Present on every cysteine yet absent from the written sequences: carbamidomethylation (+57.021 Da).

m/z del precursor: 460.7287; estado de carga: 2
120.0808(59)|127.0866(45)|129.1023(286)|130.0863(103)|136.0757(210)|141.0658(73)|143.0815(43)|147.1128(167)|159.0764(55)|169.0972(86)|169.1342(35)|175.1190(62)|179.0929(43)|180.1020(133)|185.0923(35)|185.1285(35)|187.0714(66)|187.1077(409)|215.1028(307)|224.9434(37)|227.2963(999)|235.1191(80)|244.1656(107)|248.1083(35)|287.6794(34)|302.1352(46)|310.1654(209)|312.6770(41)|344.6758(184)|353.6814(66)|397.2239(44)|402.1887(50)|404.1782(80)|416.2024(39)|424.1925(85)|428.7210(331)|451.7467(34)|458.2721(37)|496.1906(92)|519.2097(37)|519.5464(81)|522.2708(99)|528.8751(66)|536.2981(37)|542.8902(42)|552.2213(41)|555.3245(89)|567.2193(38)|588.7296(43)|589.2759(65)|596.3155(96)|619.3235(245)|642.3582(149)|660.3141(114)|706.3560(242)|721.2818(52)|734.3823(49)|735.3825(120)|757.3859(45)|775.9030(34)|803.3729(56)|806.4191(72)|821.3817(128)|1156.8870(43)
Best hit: VDSPM[Oxidation]LSR
ID confidence: 0.70
Other candidates: VDSPTM[Oxidation]VR - 0.05
More than one sequence is compatible with the scan.
Annotation (top candidate):
120.0808(59) [?]|127.0866(45) [?]|129.1023(286) [?]|130.0863(103) [?]|136.0757(210) [?]|141.0658(73) [?]|143.0815(43) [?]|147.1128(167) [?]|159.0764(55) [?]|169.0972(86) [?]|169.1342(35) [?]|175.1190(62) [y1]|179.0929(43) [?]|180.1020(133) [?]|185.0923(35) [?]|185.1285(35) [?]|187.0714(66) [?]|187.1077(409) [a2]|215.1028(307) [b2]|224.9434(37) [?]|227.2963(999) [?]|235.1191(80) [?]|244.1656(107) [?]|248.1083(35) [?]|287.6794(34) [?]|302.1352(46) [b3]|310.1654(209) [y5^2+]|312.6770(41) [?]|344.6758(184) [y6-H2O^2+]|353.6814(66) [y6^2+]|397.2239(44) [?]|402.1887(50) [y7-H2O^2+]|404.1782(80) [?]|416.2024(39) [?]|424.1925(85) [?]|428.7210(331) [?]|451.7467(34) [?]|458.2721(37) [y4-CH4SO]|496.1906(92) [?]|519.2097(37) [?]|519.5464(81) [?]|522.2708(99) [y4]|528.8751(66) [?]|536.2981(37) [?]|542.8902(42) [?]|552.2213(41) [?]|555.3245(89) [y5-CH4SO]|567.2193(38) [?]|588.7296(43) [?]|589.2759(65) [?]|596.3155(96) [?]|619.3235(245) [y5]|642.3582(149) [y6-CH4SO]|660.3141(114) [?]|706.3560(242) [y6]|721.2818(52) [?]|734.3823(49) [?]|735.3825(120) [?]|757.3859(45) [y7-CH4SO]|775.9030(34) [?]|803.3729(56) [y7-H2O]|806.4191(72) [?]|821.3817(128) [y7]|1156.8870(43) [?]

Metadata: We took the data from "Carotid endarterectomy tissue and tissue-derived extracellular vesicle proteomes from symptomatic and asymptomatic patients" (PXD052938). The origin of the sample is Homo sapiens. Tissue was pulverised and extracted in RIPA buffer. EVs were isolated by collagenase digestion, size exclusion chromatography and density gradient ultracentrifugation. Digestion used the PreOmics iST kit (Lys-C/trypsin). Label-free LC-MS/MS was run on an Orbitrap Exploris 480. Peptides were produced with trypsin as the protease. The instrument in this experiment was Orbitrap Exploris 480; ions were fragmented by HCD.